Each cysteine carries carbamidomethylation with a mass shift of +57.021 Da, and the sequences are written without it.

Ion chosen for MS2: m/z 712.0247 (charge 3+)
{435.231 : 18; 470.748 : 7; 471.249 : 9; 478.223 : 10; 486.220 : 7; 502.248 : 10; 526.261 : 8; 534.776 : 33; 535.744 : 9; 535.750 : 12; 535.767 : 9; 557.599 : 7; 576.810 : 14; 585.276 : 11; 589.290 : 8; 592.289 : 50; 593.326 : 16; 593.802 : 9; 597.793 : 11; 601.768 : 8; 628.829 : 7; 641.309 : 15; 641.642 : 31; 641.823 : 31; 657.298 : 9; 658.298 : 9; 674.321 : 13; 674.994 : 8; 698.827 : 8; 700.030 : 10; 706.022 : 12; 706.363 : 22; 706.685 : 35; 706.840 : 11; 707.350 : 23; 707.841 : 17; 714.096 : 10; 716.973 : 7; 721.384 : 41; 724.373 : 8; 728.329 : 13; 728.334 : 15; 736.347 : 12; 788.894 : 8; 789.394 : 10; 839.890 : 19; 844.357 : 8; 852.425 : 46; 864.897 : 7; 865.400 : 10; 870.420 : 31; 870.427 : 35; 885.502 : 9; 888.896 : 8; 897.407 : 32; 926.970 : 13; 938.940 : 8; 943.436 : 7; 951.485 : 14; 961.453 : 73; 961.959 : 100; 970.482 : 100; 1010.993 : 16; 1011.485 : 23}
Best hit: IVKDEHFAQDVMQEGFLK
Confidence: 99%
Runners-up: none in contention
Mods: none
Mass error: -2.0 ppm
Explained intensity: 54%
Bonds covered: 12 of 17
Precursor neutral mass: 2133.052 Da
Marked peaks: y16(2+) 13C (961.96); y16(2+) (961.45); b10(2+) (592.29); y7 (852.43); y6 (721.38); b9(2+) (534.78); y15(2+) (897.41); y16(3+) 13C (641.64); b11(2+) (641.82); b12(2+) (707.35); precursor-H2O(3+) 13C (706.36); y14(2+) (839.89); b7(2+) (435.23); y5 (593.33); y17(2+) (1010.99); y16(3+) (641.31); y8 (951.49); precursor-H2O(3+) (706.02); y12(2+) (706.84); y10(2+) (597.79); b8(2+) 13C (471.25); b9-NH3(2+) (526.26); b12-NH3(2+) (698.83); y15-NH3(2+) (888.90); b8(2+) (470.75)

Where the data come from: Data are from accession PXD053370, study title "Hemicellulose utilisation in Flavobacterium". The sample was sourced from Flavobacterium sp. F52. Conditions of this sample: strain: DSM2064 (UW101); material: whole cells; medium: minimal A medium with glucose. Proteins were cut into peptides with trypsin. The mass spectrometer used for acquisition was Orbitrap Fusion.